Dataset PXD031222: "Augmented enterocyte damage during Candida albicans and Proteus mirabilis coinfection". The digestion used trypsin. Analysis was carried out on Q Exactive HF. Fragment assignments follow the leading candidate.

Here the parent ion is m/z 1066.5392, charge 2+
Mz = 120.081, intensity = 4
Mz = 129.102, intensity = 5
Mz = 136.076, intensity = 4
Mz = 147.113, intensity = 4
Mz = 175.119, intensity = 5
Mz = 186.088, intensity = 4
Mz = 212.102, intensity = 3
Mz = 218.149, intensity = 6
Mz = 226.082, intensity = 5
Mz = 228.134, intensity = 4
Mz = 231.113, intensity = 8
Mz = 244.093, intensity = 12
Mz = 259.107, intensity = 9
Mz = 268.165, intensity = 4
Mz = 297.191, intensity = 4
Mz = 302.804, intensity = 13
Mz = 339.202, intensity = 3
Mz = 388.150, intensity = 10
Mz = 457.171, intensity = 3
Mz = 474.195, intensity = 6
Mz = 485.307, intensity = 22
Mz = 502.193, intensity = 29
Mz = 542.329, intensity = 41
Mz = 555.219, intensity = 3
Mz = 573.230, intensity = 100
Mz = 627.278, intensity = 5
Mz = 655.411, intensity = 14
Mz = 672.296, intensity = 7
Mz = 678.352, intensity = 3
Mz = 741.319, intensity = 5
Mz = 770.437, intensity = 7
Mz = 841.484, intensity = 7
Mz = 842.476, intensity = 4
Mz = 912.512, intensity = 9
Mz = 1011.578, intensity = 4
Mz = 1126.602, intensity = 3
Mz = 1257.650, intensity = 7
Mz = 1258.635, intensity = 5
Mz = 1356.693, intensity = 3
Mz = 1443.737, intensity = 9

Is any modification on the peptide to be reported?
No, none.

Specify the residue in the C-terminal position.
Residue: lysine (K).

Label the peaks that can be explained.
147.113 -> y1 | 218.149 -> y2 | 485.307 -> y5 | 542.329 -> y6 | 655.411 -> y7 | 770.437 -> y8 | 841.484 -> y9 | 912.512 -> y10 | 1011.578 -> y11 | 1126.602 -> y12 | 1257.650 -> y13 | 1443.737 -> y15 | 129.102 -> y1-H2O | 259.107 -> b2-NH3 | 388.150 -> b3-NH3 | 502.193 -> b4-NH3 | 573.230 -> b5-NH3 | 672.296 -> b6-NH3 | 186.088 -> internal NA | 212.102 -> internal GPG | 226.082 -> internal EN-H2O | 244.093 -> internal EN | 268.165 -> internal IGP | 339.202 -> internal PGLA | 120.081 -> imm. F

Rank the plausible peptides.
QFENAVSVMDVAADIGPGLAK (99%)

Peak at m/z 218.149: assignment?
m/z 218.149 is identified as y2, representing the last 2 residues (AK), charge 1+.

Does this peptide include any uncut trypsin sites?
Zero.

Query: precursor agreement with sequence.
+0.9 ppm, based on a calculated m/z of 1066.5383.

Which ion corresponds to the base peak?
Peak at m/z 573.230, assigned b5-NH3: the first 5 residues (QFENA), charge 1+ after loss of ammonia.